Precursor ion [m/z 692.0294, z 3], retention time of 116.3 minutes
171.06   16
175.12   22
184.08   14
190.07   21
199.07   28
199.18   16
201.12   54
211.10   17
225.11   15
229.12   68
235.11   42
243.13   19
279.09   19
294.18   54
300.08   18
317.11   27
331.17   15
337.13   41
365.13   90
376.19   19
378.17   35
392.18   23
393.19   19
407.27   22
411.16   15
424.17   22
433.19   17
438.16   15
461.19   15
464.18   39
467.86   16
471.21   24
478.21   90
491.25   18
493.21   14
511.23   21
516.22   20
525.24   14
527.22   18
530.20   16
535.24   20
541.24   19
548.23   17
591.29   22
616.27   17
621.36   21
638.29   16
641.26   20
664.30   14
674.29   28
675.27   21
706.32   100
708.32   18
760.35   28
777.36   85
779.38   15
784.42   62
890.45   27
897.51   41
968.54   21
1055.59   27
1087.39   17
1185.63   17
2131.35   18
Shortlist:
* [Carbamidomethyl]-C[Carbamidomethyl]FLLDAIESAIYDVIFK: low
Precursor neutral mass: 2073.066 Da
Ions assigned:
a1	190.07
internal-LD-CO	201.12
internal-LD	229.12
y2	294.18
a2	337.13
b2	365.13
internal-YDV	378.17
internal-IYD	392.18
y3	407.27
b3	478.21
internal-IYDV	491.25
b4	591.29
y5	621.36
b5	706.32
b6	777.36
y6	784.42
b7	890.45
y7	897.51
y8	968.54
y9	1055.59

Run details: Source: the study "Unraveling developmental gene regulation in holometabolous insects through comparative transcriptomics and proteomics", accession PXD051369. The sample derives from Bombyx mori. Experimental condition: material: whole animal; time: pupa, day 3 post-pupation; stage: pupa. The protease here was trypsin. For these measurements the instrument was Orbitrap Exploris 480 and fragmentation was done by HCD.